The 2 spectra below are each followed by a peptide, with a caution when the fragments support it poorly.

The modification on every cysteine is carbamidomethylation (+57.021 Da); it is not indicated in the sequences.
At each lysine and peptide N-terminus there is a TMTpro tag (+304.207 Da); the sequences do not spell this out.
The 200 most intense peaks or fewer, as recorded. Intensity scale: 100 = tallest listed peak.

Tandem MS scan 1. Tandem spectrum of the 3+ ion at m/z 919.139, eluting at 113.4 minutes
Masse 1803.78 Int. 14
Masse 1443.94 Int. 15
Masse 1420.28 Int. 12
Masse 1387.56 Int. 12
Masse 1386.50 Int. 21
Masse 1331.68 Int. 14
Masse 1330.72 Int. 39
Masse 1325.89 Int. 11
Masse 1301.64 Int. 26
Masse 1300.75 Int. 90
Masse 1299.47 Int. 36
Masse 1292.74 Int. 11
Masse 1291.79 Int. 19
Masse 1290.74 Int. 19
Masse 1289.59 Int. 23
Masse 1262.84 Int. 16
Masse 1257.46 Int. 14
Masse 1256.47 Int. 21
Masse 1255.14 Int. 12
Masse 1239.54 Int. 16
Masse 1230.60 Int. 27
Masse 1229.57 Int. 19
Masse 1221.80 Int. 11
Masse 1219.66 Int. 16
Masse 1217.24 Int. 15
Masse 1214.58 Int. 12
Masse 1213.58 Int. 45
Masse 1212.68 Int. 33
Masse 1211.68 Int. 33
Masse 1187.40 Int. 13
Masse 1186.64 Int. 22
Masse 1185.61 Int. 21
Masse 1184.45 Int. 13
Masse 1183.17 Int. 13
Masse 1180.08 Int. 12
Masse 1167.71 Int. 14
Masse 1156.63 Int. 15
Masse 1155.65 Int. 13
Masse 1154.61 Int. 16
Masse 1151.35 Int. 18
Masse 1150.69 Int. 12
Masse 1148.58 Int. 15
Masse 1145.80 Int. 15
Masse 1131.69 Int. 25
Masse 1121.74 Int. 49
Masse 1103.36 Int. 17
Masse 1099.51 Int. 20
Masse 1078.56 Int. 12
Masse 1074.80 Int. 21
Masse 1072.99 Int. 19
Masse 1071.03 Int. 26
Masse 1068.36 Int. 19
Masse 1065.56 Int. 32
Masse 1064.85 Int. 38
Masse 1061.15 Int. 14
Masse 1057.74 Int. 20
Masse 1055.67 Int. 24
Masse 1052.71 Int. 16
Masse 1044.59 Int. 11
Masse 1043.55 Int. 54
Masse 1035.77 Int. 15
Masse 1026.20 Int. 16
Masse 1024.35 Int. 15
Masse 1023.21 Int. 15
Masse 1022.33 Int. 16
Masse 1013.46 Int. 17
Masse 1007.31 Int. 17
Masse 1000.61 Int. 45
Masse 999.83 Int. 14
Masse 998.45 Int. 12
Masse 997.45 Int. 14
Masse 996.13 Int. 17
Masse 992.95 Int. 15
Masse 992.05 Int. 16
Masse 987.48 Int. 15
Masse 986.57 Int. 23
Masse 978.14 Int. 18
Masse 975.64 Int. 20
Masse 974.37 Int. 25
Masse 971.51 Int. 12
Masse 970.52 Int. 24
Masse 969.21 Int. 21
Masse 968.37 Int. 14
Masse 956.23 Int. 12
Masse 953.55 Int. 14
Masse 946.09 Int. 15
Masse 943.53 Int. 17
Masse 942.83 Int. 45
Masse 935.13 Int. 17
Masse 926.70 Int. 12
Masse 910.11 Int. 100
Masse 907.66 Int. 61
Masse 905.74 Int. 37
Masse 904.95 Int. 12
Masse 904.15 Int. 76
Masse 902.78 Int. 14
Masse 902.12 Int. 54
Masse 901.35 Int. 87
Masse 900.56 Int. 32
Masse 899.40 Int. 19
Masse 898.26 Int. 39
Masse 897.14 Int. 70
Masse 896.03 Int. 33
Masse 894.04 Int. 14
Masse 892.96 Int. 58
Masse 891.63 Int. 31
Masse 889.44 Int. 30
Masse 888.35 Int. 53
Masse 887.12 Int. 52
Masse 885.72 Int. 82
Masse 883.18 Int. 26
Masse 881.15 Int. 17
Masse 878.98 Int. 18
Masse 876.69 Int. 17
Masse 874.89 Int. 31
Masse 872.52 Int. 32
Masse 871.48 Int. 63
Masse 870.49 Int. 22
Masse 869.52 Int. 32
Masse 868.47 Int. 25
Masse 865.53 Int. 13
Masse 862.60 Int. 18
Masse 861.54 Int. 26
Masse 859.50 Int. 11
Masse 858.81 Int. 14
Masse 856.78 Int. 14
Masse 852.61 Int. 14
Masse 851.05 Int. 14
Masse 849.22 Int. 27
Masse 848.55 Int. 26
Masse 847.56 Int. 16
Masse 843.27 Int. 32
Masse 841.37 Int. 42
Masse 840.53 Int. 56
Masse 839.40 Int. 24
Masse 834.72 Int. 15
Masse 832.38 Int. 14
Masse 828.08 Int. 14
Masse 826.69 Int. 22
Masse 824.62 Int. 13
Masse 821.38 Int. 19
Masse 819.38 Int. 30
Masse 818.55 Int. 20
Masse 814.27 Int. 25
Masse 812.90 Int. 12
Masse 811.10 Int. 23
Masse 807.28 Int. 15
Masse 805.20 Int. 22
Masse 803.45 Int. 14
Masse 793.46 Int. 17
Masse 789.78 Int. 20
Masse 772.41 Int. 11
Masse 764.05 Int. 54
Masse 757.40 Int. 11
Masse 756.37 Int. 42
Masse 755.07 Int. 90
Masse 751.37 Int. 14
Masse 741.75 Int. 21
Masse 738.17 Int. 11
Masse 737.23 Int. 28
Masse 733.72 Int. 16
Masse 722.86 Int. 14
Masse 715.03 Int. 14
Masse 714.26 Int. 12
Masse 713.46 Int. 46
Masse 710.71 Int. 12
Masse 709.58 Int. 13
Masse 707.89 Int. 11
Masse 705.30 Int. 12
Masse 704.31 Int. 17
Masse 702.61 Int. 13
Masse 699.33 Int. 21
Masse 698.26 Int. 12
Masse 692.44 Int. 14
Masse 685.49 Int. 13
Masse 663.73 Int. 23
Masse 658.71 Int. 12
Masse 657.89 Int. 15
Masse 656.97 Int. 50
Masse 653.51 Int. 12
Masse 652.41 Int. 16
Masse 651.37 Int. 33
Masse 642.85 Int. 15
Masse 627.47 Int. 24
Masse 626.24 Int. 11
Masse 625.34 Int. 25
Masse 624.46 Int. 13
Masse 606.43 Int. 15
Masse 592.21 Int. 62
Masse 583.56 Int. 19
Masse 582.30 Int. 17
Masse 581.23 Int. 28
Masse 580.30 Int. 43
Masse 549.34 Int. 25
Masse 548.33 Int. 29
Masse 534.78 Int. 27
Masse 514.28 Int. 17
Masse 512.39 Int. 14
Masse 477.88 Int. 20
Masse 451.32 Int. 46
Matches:
  KTDDDEITWGN(deam)DELPIER (almost certain, 98%)
Chemical formula: C107[13C]14H189N25[15N]4O43
Annotated peaks: y4 514.28; y5 627.47; b6++ or y11-H2O++ 656.97; b7++ or y12-H2O++ 713.46; y6 756.37; y6 isotope 757.40; b8++ 764.05; y7 871.48; y7 isotope 872.52; b10++ 885.72; b11++ 942.83; b3 953.55; y8 986.57; y8 isotope 987.48; b12++ 1000.61; y9 1043.55; y9 isotope 1044.59; b13++ 1064.85; b14++ 1121.74; y10 1229.57; y11 1330.72; y11 isotope 1331.68

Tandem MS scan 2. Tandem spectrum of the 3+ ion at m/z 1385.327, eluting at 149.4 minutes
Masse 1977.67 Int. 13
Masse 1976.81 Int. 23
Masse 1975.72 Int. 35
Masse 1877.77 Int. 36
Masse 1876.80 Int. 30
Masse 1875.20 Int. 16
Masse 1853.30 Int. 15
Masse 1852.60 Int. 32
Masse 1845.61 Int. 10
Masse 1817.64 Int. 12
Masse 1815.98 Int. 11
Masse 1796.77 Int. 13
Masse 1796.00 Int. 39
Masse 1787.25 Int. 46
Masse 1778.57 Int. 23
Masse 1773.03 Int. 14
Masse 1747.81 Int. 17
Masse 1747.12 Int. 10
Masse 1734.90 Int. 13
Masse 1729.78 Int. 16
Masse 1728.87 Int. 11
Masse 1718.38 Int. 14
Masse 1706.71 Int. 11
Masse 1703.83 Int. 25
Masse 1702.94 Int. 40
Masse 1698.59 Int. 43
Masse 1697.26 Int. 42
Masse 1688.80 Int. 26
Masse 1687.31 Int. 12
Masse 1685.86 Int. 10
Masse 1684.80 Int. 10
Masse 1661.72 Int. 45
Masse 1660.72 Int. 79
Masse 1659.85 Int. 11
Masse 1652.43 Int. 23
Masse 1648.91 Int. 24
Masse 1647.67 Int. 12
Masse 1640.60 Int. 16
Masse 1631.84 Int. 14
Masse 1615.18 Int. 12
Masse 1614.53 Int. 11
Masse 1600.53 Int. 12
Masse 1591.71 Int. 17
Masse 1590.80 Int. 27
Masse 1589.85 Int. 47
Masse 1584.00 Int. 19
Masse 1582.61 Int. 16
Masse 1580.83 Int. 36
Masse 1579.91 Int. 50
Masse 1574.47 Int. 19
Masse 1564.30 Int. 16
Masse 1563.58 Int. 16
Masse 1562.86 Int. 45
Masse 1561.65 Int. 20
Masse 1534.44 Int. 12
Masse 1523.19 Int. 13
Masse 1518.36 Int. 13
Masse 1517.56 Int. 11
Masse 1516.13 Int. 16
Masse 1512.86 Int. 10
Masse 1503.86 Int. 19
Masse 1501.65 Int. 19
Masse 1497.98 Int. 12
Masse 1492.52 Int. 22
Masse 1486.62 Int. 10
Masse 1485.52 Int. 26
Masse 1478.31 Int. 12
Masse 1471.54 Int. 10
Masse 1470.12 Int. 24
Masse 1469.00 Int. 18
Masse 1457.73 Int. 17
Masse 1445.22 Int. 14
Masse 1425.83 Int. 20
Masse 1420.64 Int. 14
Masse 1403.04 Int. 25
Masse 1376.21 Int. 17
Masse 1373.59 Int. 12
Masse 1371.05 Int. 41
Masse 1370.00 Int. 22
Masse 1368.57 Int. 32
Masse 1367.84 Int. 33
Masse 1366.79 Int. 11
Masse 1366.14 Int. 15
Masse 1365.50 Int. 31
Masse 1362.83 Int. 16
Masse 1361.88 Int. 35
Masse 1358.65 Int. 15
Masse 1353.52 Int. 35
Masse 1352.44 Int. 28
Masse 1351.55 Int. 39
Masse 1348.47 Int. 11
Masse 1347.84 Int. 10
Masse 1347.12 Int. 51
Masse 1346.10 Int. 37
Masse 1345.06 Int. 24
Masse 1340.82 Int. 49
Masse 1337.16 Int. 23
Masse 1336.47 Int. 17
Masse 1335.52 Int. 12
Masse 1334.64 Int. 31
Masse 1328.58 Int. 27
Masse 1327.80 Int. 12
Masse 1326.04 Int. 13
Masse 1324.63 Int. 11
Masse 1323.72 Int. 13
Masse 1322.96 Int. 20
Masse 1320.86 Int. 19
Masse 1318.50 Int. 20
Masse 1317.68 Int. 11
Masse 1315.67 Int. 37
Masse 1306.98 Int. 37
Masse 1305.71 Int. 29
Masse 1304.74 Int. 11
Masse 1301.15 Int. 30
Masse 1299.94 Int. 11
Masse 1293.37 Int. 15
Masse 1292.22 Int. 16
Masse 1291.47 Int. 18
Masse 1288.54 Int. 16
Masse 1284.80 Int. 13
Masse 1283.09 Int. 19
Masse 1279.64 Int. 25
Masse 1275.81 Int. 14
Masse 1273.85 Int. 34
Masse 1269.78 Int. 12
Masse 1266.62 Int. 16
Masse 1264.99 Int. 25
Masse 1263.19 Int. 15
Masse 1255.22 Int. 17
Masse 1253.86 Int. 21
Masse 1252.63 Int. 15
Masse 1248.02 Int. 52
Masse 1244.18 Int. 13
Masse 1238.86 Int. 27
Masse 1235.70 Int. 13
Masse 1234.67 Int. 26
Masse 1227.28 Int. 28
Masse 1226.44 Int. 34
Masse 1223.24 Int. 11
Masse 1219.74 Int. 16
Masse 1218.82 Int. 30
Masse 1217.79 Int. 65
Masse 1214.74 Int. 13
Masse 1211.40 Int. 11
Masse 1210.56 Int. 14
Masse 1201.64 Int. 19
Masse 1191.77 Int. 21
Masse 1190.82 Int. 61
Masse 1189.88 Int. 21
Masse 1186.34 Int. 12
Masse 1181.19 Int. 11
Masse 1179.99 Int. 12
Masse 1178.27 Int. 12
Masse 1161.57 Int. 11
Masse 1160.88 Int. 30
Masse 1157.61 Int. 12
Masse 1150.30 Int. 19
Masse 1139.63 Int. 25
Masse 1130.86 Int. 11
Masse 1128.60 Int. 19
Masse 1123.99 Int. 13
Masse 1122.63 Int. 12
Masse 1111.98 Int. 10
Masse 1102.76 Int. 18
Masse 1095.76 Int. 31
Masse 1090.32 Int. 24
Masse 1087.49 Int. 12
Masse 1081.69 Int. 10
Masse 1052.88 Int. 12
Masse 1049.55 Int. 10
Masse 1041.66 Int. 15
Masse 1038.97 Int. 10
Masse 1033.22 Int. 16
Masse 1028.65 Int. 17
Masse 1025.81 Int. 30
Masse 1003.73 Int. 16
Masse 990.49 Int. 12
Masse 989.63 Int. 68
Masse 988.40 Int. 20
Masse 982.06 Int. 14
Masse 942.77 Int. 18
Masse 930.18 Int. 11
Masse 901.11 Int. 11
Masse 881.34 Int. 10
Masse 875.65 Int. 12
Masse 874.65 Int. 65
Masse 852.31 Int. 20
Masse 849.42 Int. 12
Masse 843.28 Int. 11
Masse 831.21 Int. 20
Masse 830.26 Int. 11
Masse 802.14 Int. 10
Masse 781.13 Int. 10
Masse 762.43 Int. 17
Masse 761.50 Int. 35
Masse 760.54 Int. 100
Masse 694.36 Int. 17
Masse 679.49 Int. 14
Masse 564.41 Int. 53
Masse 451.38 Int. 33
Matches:
  TGGGGGAS(ph)GSDEDEVSEVESFILDQEDLDNPVLK (less likely, 35%)
  TGGGGGASGS(ph)DEDEVSEVESFILDQEDLDNPVLK (less likely, 30%)
  TGGGGGASGSDEDEVS(ph)EVESFILDQEDLDNPVLK (less likely, 15%)
  T(ph)GGGGGASGSDEDEVSEVESFILDQEDLDNPVLK (less likely, 5%)
These differ only in where the modification sits.
Annotated peaks for the first candidate: y1 451.38; y2 564.41; y4 760.54; y4 isotope 761.50; y5 874.65; y5 isotope 875.65; b18++ 988.40; y6 989.63; y6 isotope 990.49; y15++ 1025.81; y7 1102.76; y17++ 1139.63; y8 1217.79; y8 isotope 1218.82; b22++ 1226.44; y19++ 1248.02; b23++ 1283.09; b13-H3PO4 1334.64; b13-H3PO4 isotope 1335.52; b24++ 1340.82; y21++ 1361.88; b28-H3PO4++ 1534.44; b14 1561.65; y11 1589.85; y11 isotope 1590.80; b30-H3PO4++ 1648.91; b15 1660.72; b15 isotope 1661.72; y27++ or b31-H3PO4++ 1697.26; y12 1702.94; y12 isotope 1703.83; b16 1747.81; b32++ 1796.00; y13 1815.98; b33++ 1852.60; b17 1876.80; b17 isotope 1877.77; b18 1975.72; b18 isotope 1976.81

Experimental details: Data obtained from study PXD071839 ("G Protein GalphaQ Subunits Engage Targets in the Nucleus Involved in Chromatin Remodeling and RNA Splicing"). organism=Homo sapiens. Biotin labeling (500 µM, 1 h), streptavidin pulldown, on-bead trypsin digestion, TMT10plex labeling, high-pH reversed-phase fractionation into 8 fractions; nano-LC C18 on Orbitrap Fusion with multinotch SPS-MS3; Proteome Discoverer 2.4. Digestion of the proteins employed trypsin. Spectra from Orbitrap Fusion, fragmentation method CID. Expect fragment mass errors of up to 0.5 m/z.